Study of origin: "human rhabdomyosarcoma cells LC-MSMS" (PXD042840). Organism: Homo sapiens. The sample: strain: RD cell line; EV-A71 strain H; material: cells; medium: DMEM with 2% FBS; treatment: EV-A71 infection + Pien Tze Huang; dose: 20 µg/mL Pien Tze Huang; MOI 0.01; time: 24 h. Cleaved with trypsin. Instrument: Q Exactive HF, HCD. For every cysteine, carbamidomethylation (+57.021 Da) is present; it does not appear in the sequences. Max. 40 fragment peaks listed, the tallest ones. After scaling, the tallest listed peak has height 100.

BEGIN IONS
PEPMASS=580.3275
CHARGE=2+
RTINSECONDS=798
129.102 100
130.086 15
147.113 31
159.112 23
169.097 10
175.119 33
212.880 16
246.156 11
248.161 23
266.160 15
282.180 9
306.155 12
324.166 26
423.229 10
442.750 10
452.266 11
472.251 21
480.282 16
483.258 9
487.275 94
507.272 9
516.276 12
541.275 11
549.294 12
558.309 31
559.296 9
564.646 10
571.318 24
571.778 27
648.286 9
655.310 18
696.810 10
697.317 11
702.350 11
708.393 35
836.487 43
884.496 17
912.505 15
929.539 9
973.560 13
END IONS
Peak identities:
- y1-H2O, 129.102
- y8 2+, 487.275
- y7, 836.487
- y6, 708.393
- y1, 147.113
- b3, 324.166
- precursor-H2O 2+, 571.318
- y2, 248.161
- a2, 159.112
- a8, 884.496
- HK internal, 266.160
- b8, 912.505
- y1-NH3, 130.086
- y8, 973.560
- b3-H2O, 306.155
- b6, 702.350
- b4, 452.266
- b2-H2O, 169.097
- b9 2+, 507.272
Peptide call: SVHKVEPITK, carrying a sodium ion in place of a proton (+21.982 Da) at an undetermined site
P(correct): 0.90